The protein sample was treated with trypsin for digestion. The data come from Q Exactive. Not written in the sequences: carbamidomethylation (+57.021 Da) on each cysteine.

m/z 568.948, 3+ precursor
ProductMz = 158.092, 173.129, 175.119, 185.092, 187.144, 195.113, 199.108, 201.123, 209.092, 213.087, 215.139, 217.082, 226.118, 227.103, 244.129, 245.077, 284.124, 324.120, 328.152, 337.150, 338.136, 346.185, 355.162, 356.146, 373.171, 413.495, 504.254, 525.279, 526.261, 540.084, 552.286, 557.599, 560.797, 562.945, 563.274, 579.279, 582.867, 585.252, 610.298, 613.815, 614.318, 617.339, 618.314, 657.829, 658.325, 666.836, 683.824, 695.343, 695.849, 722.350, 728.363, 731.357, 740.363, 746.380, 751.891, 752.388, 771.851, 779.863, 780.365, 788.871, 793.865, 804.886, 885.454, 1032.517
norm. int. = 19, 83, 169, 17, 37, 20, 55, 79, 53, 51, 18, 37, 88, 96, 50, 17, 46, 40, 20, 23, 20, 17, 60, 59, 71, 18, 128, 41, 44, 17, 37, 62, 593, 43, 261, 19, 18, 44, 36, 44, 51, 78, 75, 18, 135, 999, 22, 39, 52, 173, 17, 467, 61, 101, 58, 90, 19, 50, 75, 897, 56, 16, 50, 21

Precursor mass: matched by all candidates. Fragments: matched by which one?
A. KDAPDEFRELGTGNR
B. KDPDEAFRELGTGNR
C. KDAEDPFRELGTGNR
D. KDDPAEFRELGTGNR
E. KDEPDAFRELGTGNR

Chosen: E (KDEPDAFRELGTGNR).

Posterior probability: 99%
Ion assignments:
mz,ion
158.092,y1-NH3
175.119,y1
185.092,int(PD-CO)
213.087,int(PD)
217.082,int(DE-CO)
226.118,b2-H2O
227.103,b2-NH3
244.129,b2
245.077,int(DE)
284.124,b5-H2O++
346.185,y3
355.162,b3-H2O
356.146,b3-NH3
373.171,b3
504.254,y5
525.279,y9++
552.286,y10-NH3++
560.797,y10++
562.945,precursor-H2O+++
563.274,precursor-NH3+++
585.252,b5
617.339,y6
618.314,y11++
657.829,y12-H2O++
658.325,y12-NH3++
666.836,y12++
722.350,y13-H2O++
728.363,y7-H2O
731.357,y13++
746.380,y7
779.863,y14-H2O++
780.365,y14-NH3++
788.871,y14++
885.454,y8-NH3
1032.517,y9-NH3